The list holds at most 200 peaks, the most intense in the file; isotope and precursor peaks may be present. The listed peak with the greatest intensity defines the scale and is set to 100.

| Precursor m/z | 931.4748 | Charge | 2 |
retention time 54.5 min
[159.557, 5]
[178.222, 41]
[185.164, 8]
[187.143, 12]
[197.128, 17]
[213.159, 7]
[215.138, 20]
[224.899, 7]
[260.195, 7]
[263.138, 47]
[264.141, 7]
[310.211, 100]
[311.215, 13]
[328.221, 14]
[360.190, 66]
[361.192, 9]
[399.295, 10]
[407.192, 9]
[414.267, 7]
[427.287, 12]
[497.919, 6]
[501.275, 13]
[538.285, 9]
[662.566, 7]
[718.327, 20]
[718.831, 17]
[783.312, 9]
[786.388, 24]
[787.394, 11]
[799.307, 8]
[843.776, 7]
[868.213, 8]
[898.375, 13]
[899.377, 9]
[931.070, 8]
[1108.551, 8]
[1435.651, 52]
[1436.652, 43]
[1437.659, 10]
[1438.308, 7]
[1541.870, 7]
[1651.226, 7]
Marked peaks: 260.195 y(2) +KL, 538.285 y(4) +YD, 1108.551 y(10), 1435.651 y(13) +PDD, 718.327 y(13)²⁺, 215.138 b(2) +IT, 328.221 b(3) +I, 427.287 b(4) +V, 197.128 b(2)-H2O, 310.211 b(3)-H2O, 187.143 a(2), 399.295 a(4), 185.164 int. IV-CO, 213.159 int. IV, 263.138 int. VY, 407.192 int. YDK, 264.141 int. VY M+1, 311.215 b(3)-H2O M+1, 718.831 y(13)²⁺ M+1, 1436.652 y(13) M+1, 1437.659 y(13) M+2
Peptide candidates:
#1 ITIVPDDGGEEVVYDKL (highly likely, 90%)
Elemental formula: C83H132N18O30 | Backbone bonds with an ion: 6 of 16 | Protein match: DNA-directed RNA polymerase subunit beta' (rpoC, A0QS66) | Measured neutral mass: 1860.935 Da | Residues the ladder does not order: I1-T2, P5-D7, G8-V13, Y14-D15, K16-L17

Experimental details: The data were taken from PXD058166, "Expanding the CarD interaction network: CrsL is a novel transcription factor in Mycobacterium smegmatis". Species: Mycolicibacterium smegmatis. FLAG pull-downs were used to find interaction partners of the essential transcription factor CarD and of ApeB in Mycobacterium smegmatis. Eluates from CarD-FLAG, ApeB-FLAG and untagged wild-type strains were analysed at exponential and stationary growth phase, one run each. Sample conditions: material: cells; genotype: CarD-FLAG; treatment: anhydrotetracycline induction; dose: 1 ng/mL anhydrotetracycline; time: exponential phase (6 h); medium: Middlebrook 7H9 with 0.2% glycerol and 0.05% Tween 80; extract: anti-FLAG immunoprecipitation eluate. The protease used was trypsin. The spectra come from Orbitrap Fusion Lumos, and fragmentation was by HCD.